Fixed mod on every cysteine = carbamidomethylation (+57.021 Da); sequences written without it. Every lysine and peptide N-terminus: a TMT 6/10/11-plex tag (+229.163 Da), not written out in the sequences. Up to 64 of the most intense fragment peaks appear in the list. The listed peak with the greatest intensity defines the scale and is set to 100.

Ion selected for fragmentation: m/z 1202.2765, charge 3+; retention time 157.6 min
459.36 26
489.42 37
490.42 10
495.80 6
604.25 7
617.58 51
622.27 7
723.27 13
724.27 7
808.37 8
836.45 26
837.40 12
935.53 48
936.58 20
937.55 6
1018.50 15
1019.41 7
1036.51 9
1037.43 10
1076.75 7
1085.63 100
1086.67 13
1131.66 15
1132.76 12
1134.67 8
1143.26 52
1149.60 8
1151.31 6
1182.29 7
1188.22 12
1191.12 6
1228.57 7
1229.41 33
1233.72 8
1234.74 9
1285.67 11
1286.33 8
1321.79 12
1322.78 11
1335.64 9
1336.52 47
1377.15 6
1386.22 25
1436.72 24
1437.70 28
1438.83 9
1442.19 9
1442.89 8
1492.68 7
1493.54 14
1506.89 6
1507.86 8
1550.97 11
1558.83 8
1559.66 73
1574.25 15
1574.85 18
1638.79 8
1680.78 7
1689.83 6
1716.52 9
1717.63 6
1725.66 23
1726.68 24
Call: NDYTLVTIGDDGFLTLMSADNETREDLK, near certain
Theoretical neutral mass: 3603.8020 Da
Mass error: +1.6 ppm
Explained intensity: 44%
Backbone bonds with an ion: 13 of 27
Source protein: Eukaryotic translation initiation factor 5A (PAPYR_5314, A0ABQ8UHU4)
Residues: 90-117
Order taken from the database: N1-D2, G9-D10, D11-G12, F13-M17, S18-D20, N21-E22, T23-D26, L27-K28
Peak assignments: 489.42 -> y2, 495.80 -> y6 2+, 1233.72 -> y8, 617.58 -> y8 2+, 1506.89 -> y11, 1228.57 -> y20 2+, 1335.64 -> y22 2+, 1442.19 -> y24 2+, 1574.25 -> y26 2+, 459.36 -> b2, 622.27 -> b3, 723.27 -> b4, 836.45 -> b5, 935.53 -> b6, 1036.51 -> b7, 1149.60 -> b8, 1321.79 -> b10, 1493.54 -> b12, 1558.83 -> b26 2+, 1191.12 -> y19-H2O 2+, 1018.50 -> b7-H2O, 1131.66 -> b8-H2O, 1234.74 -> b21-H2O 2+, 808.37 -> a5, 1436.72 -> b11 or b24 2+, 490.42 -> y2 iso1, 724.27 -> b4 iso1, 837.40 -> b5 iso1, 936.58 -> b6 iso1, 1019.41 -> b7-H2O iso1, 1132.76 -> b8-H2O iso1, 1322.78 -> b10 iso1

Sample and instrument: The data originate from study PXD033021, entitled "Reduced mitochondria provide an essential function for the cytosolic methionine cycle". The sample is from Paratrimastix pyriformis. Sample details: material: cells; tmt channels: differential centrifugation subcellular fractions (LOPIT). Protease: trypsin. Instrument and fragmentation method: Orbitrap Fusion, CID. Fragment tolerance: 0.5 m/z.